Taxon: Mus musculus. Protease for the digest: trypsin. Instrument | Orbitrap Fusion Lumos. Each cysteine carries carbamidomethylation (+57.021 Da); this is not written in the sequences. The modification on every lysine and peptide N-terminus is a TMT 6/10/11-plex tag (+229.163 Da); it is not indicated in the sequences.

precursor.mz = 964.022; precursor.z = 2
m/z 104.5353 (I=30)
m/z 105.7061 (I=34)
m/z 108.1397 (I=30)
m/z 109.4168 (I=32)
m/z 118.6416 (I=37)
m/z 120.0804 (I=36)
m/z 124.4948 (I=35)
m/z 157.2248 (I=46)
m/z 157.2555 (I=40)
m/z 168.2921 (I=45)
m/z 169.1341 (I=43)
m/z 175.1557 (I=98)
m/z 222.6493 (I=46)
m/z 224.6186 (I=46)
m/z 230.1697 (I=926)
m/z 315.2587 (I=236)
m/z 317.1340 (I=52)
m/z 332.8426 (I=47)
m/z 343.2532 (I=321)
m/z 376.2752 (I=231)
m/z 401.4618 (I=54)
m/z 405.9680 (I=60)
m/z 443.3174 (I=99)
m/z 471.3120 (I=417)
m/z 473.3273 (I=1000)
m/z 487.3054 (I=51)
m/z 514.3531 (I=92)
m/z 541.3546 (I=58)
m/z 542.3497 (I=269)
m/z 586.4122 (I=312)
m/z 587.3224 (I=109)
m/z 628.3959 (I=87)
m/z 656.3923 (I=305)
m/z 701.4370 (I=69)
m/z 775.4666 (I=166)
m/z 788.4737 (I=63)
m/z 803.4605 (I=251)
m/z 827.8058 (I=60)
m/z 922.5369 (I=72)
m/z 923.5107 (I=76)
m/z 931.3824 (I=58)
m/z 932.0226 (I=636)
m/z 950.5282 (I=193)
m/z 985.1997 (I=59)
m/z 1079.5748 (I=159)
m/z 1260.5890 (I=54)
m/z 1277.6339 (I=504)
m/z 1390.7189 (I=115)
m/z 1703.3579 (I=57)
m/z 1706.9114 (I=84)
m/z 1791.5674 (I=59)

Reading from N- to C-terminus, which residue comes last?
Lysine, symbol K.

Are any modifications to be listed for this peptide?
Yes, the peptide is modified: oxidation on M8.

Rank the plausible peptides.
1. LQANFFEM[Oxidation]DIPK (very strong, 99%)

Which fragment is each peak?
120.08 [immonium F]; 230.17 [whole tag]; 315.26 [a1]; 343.25 [b1]; 376.28 [y1]; 443.32 [a2]; 471.31 [b2]; 473.33 [y2]; 514.35 [a3]; 542.35 [b3]; 586.41 [y3]; 628.40 [a4]; 656.39 [b4]; 701.44 [y4]; 775.47 [a5]; 803.46 [b5]; 922.54 [a6]; 932.02 [precursor-CH4SO 2+]; 950.53 [b6]; 1079.57 [b7]; 1277.63 [b9-CH4SO]; 1390.72 [b10-CH4SO]

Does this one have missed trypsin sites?
The peptide contains none.